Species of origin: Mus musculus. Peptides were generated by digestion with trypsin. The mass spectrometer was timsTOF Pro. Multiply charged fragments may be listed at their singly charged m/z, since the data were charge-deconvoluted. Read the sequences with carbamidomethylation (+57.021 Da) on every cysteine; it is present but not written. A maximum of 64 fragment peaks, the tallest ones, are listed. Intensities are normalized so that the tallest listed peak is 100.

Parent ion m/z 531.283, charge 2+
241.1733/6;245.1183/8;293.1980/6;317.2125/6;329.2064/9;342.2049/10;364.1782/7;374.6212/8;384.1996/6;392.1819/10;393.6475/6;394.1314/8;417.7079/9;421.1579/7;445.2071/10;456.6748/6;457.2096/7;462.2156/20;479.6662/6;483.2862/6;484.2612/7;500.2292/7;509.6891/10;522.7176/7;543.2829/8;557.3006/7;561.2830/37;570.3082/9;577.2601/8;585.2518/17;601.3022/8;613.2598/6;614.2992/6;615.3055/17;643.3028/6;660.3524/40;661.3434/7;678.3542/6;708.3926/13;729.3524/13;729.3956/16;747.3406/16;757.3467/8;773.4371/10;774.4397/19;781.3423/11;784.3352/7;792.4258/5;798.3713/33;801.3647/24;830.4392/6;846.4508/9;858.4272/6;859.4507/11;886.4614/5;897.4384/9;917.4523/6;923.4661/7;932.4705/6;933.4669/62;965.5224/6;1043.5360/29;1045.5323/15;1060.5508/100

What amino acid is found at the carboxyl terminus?
Lysine, K.

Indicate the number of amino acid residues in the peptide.
A total of 9 residues.

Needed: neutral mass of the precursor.
Multiplying (m/z − 1.00728) by 2 gives a neutral mass of 1060.551 Da.

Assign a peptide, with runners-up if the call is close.
KCIVVEEGK (confidence 99%)

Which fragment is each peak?
384.20  b3-H2O
462.22  y4
484.26  b4-NH3
543.28  y5-H2O
561.28  y5
660.35  y6
729.40  b6
773.44  y7
830.44  a7
858.43  b7
897.44  b8-H2O
933.47  y8

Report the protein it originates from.
Destrin (Dstn, Q9R0P5), residues 45 to 53.

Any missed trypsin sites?
1 missed, following K1.

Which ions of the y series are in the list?
y4, y5, y6, y7 and y8.